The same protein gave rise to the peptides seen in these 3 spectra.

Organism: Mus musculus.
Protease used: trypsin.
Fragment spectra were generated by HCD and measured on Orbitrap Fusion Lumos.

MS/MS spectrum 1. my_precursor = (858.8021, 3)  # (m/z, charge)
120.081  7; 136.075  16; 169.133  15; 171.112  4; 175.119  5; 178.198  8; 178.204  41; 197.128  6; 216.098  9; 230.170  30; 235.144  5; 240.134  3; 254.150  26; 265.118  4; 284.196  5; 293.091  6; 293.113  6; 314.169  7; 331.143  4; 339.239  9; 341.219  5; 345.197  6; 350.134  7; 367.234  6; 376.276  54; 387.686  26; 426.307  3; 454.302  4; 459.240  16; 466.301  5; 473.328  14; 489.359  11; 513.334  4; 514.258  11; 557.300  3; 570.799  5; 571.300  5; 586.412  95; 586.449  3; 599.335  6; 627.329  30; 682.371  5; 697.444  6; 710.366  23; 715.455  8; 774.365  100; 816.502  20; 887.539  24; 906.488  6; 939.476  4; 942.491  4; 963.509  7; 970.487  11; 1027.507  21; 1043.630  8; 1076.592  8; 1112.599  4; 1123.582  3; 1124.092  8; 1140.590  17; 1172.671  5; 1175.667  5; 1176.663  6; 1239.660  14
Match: [+229.1629]-DNPAM[+15.9949]PVGLVYEGVATEPLK[+229.1629]
Confidence: 99%
Annotation:
| m/z | ion |
|---|---|
| 774.365 | b5 |
| 586.412 | y3 |
| 376.276 | y1 |
| 230.170 | intact tag |
| 627.329 | b4 |
| 254.150 | internal PVG |
| 887.539 | y6 |
| 710.366 | b5-CH4SO |
| 1027.507 | b8 |
| 816.502 | y5 |
| 1140.590 | b9 |
| 459.240 | b2 |
| 136.075 | imm(Y) |
| 169.133 | internal PV-CO |
| 1239.660 | b10 |
| 489.359 | y2 |
| 970.487 | b7 |
| 1043.630 | y8 |
| 1076.592 | b9-CH4SO |
| 715.455 | y4 |
| 963.509 | b8-CH4SO |
| 350.134 | internal YEG |
| 367.234 | internal PVGL |
| 1176.663 | b10-CH4SO isotope |
| 697.444 | y4-H2O |
| 293.113 | internal YE |
| 197.128 | internal PV |
| 599.335 | a4 |
| 345.197 | b1 |
| 906.488 | b7-CH4SO |
| 1172.671 | y9 |
| 466.301 | internal PVGLV |
| 1175.667 | b10-CH4SO |
| 942.491 | a7 |
| 265.118 | internal YE-CO |
| 171.112 | internal GL |
| 1112.599 | a9 |

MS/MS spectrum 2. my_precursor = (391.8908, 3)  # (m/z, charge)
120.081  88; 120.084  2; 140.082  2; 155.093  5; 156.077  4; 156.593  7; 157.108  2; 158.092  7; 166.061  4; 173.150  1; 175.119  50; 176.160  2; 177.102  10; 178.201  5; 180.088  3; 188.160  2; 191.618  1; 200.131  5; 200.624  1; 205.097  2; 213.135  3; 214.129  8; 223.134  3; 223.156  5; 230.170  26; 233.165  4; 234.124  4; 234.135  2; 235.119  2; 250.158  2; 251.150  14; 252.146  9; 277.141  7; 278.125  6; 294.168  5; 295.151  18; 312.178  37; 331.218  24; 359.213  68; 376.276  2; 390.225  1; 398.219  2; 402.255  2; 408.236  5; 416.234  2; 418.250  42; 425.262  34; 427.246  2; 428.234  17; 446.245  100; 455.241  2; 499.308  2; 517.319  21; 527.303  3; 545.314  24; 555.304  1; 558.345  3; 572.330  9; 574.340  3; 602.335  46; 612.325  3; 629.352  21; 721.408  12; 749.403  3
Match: [+229.1629]-ESVGFLHR
Confidence: 99%
Annotation:
| m/z | ion |
|---|---|
| 446.245 | b2 |
| 120.081 | imm(F) |
| 359.213 | b1 |
| 175.119 | y1 |
| 602.335 | b4 |
| 418.250 | a2 |
| 312.178 | y2 |
| 425.262 | y3 |
| 230.170 | intact tag |
| 545.314 | b3 |
| 331.218 | a1 |
| 517.319 | a3 |
| 629.352 | y5 |
| 295.151 | y2-NH3 |
| 428.234 | b2-H2O |
| 251.150 | internal LH |
| 721.408 | a5 |
| 177.102 | internal GF-CO |
| 572.330 | y4 |
| 158.092 | y1-NH3 |
| 156.593 | y2++ |
| 294.168 | y2-H2O |
| 223.156 | internal LH-CO |
| 527.303 | b3-H2O |
| 749.403 | b5 |
| 574.340 | a4 |
| 612.325 | y5-NH3 |
| 213.135 | y3++ |
| 157.108 | y1-H2O |
| 398.219 | internal FLH |
| 455.241 | internal GFLH |
| 205.097 | internal GF |
| 555.304 | y4-NH3 |

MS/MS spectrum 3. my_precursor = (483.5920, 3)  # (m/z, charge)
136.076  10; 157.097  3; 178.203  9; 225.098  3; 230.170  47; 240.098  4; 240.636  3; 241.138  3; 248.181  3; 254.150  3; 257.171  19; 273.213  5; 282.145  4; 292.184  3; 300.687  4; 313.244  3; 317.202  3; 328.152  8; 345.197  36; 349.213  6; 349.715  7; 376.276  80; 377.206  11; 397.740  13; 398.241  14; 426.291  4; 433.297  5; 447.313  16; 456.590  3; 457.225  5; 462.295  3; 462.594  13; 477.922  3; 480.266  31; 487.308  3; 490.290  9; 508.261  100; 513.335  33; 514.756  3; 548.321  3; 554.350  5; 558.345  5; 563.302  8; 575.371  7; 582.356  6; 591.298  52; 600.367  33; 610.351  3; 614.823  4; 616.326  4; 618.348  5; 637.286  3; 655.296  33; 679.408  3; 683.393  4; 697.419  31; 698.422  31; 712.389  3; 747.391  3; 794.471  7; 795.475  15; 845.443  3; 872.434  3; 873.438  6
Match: [+229.1629]-DYM[+15.9949]PPSHK[+229.1629]
Confidence: 99%
Annotation:
| m/z | ion |
|---|---|
| 508.261 | b2 |
| 376.276 | y1 |
| 591.298 | b3-CH4SO |
| 230.170 | intact tag |
| 345.197 | b1 |
| 513.335 | y2 |
| 655.296 | b3 |
| 600.367 | y3 |
| 480.266 | a2 |
| 697.419 | y4 |
| 257.171 | y2++ |
| 397.740 | y5++ |
| 136.076 | imm(Y) |
| 794.471 | y5 |
| 349.213 | y4++ |
| 582.356 | y3-H2O |
| 300.687 | y3++ |
| 282.145 | internal PPS |
| 317.202 | a1 |
| 679.408 | y4-H2O |
| 225.098 | internal SH |
| 637.286 | b3-H2O |
| 872.434 | b6-CH4SO |

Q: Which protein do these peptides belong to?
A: Indoleamine 2,3-dioxygenase 2 (Ido2, Q8R0V5).

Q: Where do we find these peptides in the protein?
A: DNPAMPVGLVYEGVATEPLK (243-262), ESVGFLHR (288-295), DYMPPSHK (298-305).

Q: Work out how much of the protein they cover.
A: The peptides include 36 of the 405 residues of the protein (9%).